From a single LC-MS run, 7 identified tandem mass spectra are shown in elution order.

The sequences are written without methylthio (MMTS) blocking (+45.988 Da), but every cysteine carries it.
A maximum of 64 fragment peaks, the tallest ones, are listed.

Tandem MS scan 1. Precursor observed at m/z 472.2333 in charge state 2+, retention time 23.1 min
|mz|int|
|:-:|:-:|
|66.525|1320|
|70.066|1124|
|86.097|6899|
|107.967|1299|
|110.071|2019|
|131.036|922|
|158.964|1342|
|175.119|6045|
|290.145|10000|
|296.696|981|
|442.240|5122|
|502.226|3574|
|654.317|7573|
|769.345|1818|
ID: IGRDPDDR (high)
Elemental formula: C37H62N14O15
Theoretical neutral mass: 942.4519 Da
Cleavages seen: 3 of 7
Labelled peaks: 70.066 Imm-P; 86.097 Imm-L/I; 175.119 y(1); 290.145 y(2); 442.240 b(4); 502.226 y(4); 654.317 b(6); 769.345 b(7)

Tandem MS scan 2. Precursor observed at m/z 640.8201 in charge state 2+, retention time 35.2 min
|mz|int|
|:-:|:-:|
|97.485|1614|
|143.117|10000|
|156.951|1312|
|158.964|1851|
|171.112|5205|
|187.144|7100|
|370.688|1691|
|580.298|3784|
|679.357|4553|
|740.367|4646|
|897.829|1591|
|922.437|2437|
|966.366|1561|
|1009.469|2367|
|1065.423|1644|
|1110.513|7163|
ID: AVTSNEVTASSSK (high)
Elemental formula: C51H89N15O23
Theoretical neutral mass: 1279.6256 Da
Cleavages seen: 5 of 12
Labelled peaks: 143.117 a(2); 171.112 b(2); 580.298 y(6); 679.357 y(7); 922.437 y(9); 1009.469 y(10); 1110.513 y(11)

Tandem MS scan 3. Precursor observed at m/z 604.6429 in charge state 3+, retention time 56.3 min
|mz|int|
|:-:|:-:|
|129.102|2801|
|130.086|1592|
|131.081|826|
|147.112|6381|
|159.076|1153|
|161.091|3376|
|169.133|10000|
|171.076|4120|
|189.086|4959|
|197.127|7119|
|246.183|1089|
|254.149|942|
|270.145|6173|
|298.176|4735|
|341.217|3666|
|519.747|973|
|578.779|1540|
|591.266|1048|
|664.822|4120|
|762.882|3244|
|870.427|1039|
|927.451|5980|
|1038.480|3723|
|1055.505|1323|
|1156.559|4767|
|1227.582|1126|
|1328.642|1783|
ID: TSVPVTATQGSGHEDVVK (very high)
Elemental formula: C76H126N22O29
Theoretical neutral mass: 1810.9061 Da
Cleavages seen: 10 of 17
Labelled peaks: 129.102 y(1)-H2O; 130.086 y(1)-NH3; 147.112 y(1); 161.091 a(2); 169.133 internal-VP-CO; 171.076 b(2)-H2O; 189.086 b(2); 197.127 internal-VP; 246.183 y(2); 270.145 b(3)-H2O; 298.176 internal-PVT; 519.747 y(10)-NH3²⁺; 578.779 y(11)²⁺; 664.822 y(13)²⁺; 762.882 y(15)²⁺; 870.427 y(8); 927.451 y(9); 1038.480 y(10)-NH3; 1055.505 y(10); 1156.559 y(11); 1227.582 y(12); 1328.642 y(13)

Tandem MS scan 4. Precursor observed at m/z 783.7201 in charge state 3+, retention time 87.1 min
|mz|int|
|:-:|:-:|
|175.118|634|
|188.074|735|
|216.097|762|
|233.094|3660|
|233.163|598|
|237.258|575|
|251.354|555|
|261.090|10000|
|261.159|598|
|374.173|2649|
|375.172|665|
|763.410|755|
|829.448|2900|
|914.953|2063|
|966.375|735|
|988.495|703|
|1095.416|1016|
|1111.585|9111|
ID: MEIFSSETNAKPGQPTTNIQR (high)
Elemental formula: C99H161N29O35S
Theoretical neutral mass: 2348.1431 Da
Cleavages seen: 7 of 20
Labelled peaks: 175.118 y(1); 216.097 internal-TN; 233.094 a(2); 233.163 internal-IF-CO; 261.090 b(2); 261.159 internal-IF; 374.173 b(3); 763.410 y(14)²⁺; 829.448 y(7); 914.953 y(17)²⁺; 988.495 y(18)²⁺; 1111.585 y(10)

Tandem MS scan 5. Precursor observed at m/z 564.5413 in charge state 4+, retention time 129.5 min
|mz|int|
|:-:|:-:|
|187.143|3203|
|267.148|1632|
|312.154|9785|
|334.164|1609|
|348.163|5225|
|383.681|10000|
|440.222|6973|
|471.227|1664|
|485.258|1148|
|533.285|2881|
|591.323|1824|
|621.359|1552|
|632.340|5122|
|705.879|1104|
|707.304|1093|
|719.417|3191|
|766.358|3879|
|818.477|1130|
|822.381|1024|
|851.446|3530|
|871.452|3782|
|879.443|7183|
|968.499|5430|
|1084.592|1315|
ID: RGAADSHAIPVDPPSYFDVLK (high)
Elemental formula: C102H155N27O31
Theoretical neutral mass: 2254.1382 Da
Cleavages seen: 8 of 20
Labelled peaks: 312.154 internal-PVD; 348.163 b(7)²⁺; 383.681 b(8)²⁺; 440.222 b(9)²⁺; 471.227 b(5); 533.285 y(9)²⁺; 621.359 y(5); 707.304 internal-PPSYFD; 766.358 b(8); 851.446 a(9); 871.452 y(7); 879.443 b(9); 968.499 y(8)

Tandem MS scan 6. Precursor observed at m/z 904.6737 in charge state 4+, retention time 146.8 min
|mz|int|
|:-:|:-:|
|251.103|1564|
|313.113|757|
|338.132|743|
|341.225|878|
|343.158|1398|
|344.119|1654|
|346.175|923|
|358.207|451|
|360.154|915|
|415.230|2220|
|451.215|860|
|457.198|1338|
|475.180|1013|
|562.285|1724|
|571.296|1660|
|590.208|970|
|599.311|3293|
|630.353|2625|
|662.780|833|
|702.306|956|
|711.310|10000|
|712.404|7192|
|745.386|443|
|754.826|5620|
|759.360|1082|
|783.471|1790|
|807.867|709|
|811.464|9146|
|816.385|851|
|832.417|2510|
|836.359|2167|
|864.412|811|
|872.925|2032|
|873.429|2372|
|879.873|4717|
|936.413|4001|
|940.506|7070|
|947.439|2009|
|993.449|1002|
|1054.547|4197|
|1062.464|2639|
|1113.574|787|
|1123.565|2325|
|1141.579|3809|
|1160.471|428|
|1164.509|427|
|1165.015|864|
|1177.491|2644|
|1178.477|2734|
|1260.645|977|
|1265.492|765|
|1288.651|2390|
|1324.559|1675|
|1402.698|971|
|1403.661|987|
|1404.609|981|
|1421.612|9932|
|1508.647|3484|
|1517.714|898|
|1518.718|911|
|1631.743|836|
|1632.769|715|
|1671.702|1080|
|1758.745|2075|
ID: ALREEIVENSFNDNLLSYSPFDDDSDSKGNPK (very high)
Elemental formula: C155H235N41O59
Theoretical neutral mass: 3614.6649 Da
Cleavages seen: 25 of 31
Labelled peaks: 251.103 internal-SY; 338.132 internal-SYS; 341.225 b(3); 343.158 internal-VEN; 344.119 internal-NDN; 358.207 y(3); 360.154 internal-PFD; 415.230 y(4); 451.215 internal-LSYS; 475.180 internal-PFDD; 562.285 b(10)-H2O²⁺; 571.296 b(10)²⁺; 590.208 internal-PFDDD; 599.311 b(5); 630.353 y(6); 662.780 y(12)²⁺; 702.306 y(13)-H2O²⁺; 711.310 y(13)²⁺; 712.404 b(6); 745.386 y(7); 754.826 y(14)²⁺; 759.360 b(13)²⁺; 783.471 a(7); 807.867 b(14)-NH3²⁺; 811.464 b(7); 816.385 b(14)²⁺; 832.417 y(8); 836.359 y(15)²⁺; 864.412 b(15)-NH3²⁺; 872.925 b(15)²⁺; 873.429 b(15)²⁺ iso1; 879.873 y(16)²⁺; 936.413 y(17)²⁺; 940.506 b(8); 947.439 y(9); 1054.547 b(9); 1062.464 y(10); 1123.565 b(10)-H2O; 1141.579 b(10); 1160.471 y(11)-NH3; 1164.509 y(21)²⁺; 1165.015 y(21)²⁺ iso1; 1177.491 y(11); 1288.651 b(11); 1324.559 y(12); 1402.698 b(12); 1421.612 y(13); 1508.647 y(14); 1517.714 b(13); 1518.718 b(13) iso1; 1631.743 b(14); 1671.702 y(15); 1758.745 y(16)

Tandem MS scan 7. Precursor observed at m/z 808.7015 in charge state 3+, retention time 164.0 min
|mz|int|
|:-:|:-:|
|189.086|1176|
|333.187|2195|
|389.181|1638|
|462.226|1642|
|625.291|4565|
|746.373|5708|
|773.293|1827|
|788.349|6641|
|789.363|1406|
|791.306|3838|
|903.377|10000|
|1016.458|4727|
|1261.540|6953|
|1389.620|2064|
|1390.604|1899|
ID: TSICDATALIQGGMLDYYEGTR (high)
Elemental formula: C102H162N26O36S3
Theoretical neutral mass: 2423.0807 Da
Cleavages seen: 8 of 21
Labelled peaks: 189.086 b(2); 333.187 y(3); 462.226 y(4); 625.291 y(5); 788.349 y(6); 791.306 b(8)-H2O; 903.377 y(7); 1016.458 y(8); 1261.540 y(11); 1390.604 b(14)-H2O

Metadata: Sampled organism(s): Saccharomyces cerevisiae. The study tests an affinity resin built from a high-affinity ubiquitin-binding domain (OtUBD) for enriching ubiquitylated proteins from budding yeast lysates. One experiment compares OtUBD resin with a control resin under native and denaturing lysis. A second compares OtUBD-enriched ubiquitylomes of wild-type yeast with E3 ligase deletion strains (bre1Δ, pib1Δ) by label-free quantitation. Conditions of this sample: material: whole cell lysate, affinity pulldown eluate; medium: YPD; time: mid-exponential phase. The digest was prepared with trypsin. Spectra from Q Exactive.